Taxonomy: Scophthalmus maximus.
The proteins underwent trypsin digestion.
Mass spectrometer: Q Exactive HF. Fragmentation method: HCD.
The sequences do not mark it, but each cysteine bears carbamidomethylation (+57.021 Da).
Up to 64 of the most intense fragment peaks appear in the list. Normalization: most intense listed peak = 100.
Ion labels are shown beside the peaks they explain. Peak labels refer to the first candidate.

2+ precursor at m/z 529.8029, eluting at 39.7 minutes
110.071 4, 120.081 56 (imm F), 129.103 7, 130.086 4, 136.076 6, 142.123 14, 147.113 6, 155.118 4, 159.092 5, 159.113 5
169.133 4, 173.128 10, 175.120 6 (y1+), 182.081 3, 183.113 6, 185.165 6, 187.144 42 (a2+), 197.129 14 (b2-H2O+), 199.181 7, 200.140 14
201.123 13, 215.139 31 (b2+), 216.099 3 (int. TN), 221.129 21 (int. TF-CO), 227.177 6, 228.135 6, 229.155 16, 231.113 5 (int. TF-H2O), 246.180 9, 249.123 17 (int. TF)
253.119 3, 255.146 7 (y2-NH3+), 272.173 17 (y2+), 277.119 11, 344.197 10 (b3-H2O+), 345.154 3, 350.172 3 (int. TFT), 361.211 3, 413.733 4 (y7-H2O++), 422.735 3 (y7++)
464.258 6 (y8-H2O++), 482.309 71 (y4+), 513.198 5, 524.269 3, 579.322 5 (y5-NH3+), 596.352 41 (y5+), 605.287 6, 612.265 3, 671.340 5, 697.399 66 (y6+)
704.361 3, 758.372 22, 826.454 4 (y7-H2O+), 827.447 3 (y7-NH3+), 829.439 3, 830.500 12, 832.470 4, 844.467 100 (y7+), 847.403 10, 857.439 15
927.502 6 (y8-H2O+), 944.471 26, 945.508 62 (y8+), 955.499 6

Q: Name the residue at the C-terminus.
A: R (arginine).

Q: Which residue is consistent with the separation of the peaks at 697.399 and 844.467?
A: The gap equals 147.068 and corresponds to phenylalanine (F), which has a residue mass of 147.068.

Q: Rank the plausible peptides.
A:
  ITFTNPLPR (99%)
Probable co-eluting peptide: ISVSFYDVK [z=2] - y1+ at 147.113, b2+ at 201.123, y2+ at 246.180, y3+ at 361.211, y4+ at 524.269, y5+ at 671.340, y6+ at 758.372, y7+ at 857.439, y8+ at 944.471